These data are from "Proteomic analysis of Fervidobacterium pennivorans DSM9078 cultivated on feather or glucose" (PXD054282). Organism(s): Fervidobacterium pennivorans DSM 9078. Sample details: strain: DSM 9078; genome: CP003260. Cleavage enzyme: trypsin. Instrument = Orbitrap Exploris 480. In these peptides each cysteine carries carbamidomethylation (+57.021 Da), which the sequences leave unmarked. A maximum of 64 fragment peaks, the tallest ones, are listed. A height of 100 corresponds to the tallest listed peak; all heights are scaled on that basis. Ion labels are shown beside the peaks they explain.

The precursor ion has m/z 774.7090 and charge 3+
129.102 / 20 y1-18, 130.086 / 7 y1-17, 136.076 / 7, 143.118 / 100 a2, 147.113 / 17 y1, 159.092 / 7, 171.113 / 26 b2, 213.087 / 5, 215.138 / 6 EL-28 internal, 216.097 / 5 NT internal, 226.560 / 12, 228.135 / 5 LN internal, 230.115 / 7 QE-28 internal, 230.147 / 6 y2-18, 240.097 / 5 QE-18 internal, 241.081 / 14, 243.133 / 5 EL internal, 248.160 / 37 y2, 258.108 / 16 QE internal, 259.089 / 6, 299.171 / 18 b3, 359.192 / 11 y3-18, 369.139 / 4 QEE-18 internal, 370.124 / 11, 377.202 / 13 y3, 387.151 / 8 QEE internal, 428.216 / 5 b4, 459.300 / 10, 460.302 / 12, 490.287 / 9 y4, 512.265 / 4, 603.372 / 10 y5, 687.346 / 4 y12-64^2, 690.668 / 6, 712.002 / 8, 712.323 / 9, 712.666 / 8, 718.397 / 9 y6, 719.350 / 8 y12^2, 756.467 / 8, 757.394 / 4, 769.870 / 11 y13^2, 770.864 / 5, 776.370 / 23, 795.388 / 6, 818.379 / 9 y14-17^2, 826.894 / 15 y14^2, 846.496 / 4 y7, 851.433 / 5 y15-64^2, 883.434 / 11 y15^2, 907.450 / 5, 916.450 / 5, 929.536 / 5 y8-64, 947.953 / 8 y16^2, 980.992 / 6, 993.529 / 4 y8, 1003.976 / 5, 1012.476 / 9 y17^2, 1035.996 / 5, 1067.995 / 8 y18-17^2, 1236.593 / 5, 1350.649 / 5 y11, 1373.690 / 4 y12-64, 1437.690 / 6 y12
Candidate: GIQEELNTSNNEM[Oxidation]KDLLETK
Confidence: 99%
Calculated monoisotopic mass: 2321.1057 Da; Precursor mass error: -0.2 ppm; Matched intensity: 70%; Bond coverage: 16 of 19; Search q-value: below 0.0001; Source protein: S-layer protein (Ferpe_1923, H9UEM9); Protein positions: 232-251; Protein's organism: Fervidobacterium pennivorans; Cleavage: one end was not made by the enzyme; Residues the ladder does not order: G1-I2, N10-E12